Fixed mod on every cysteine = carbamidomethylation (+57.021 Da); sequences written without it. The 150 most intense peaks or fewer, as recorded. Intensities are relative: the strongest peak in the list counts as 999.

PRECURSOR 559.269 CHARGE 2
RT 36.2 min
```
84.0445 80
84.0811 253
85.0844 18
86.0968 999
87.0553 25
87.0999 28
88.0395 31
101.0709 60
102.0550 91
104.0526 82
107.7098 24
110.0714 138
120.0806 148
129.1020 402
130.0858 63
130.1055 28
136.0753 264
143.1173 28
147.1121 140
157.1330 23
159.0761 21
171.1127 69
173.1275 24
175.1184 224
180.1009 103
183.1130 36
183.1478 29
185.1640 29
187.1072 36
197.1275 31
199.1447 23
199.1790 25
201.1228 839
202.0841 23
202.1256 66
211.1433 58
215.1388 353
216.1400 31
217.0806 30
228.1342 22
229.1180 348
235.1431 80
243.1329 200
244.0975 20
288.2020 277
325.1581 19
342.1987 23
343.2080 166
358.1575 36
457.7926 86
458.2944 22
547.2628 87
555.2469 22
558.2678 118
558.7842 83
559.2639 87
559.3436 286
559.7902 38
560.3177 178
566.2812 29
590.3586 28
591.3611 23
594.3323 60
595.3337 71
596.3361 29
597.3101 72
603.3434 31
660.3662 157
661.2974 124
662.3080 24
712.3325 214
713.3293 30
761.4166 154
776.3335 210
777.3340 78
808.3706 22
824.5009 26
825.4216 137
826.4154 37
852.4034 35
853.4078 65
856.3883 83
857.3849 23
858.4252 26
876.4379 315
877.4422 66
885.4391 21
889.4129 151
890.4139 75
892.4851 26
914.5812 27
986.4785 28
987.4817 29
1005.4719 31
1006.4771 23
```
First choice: DILDNGM(ox)PAR (confidence 99%)
Molecular formula: C45H76N14O17S; Calculated mass: 1116.5234 Da; Bond coverage: 6 of 9; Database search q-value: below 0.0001; Source protein: Serpin domain-containing protein (A0A7M6UNT5); Organism: Nasonia vitripennis; Order taken from the database: D1-I2, G6-M7, P8-A9
Interpreted peaks:
mz,ion
86.0968,immonium L/I
87.0553,immonium N
87.0999,immonium L/I M+1
88.0395,a1
104.0526,immonium M
175.1184,y1
201.1228,a2
202.1256,a2 M+1
229.1180,b2
342.1987,b3
343.2080,y3
547.2628,y5
559.2639,precursor(2+)
597.3101,y6-CH4SO
661.2974,y6
712.3325,y7-CH4SO
713.3293,y7-CH4SO M+1
776.3335,y7
777.3340,y7 M+1
825.4216,y8-CH4SO
889.4129,y8
890.4139,y8 M+1

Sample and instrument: The material is from Nasonia vitripennis. Enzyme used for proteolysis: trypsin. Source instrument: Q Exactive HF.